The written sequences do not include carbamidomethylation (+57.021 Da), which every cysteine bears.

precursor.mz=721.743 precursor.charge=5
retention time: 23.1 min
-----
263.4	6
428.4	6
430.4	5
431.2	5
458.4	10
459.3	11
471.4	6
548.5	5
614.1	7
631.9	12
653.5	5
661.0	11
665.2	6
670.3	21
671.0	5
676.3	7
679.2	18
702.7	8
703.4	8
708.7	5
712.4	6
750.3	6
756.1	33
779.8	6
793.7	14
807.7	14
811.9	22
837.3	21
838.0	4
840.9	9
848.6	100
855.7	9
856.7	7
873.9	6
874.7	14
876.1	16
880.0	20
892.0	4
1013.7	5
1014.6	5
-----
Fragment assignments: -
Rank 1: no peptide assigned
Observed mass: 3603.679 Da

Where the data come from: Sampled organism(s): Homo sapiens. Conditions of this sample: strain: HEK293T; material: Flag-immunopurified G6PD from cells; genotype: G6PD site-specific acetyl-lysine K432; extract: in-gel trypsin digest of G6PD band. Proteolysis was carried out with trypsin. The spectra come from LTQ Orbitrap, and fragmentation was by CID. Fragment tolerance: 0.5 m/z.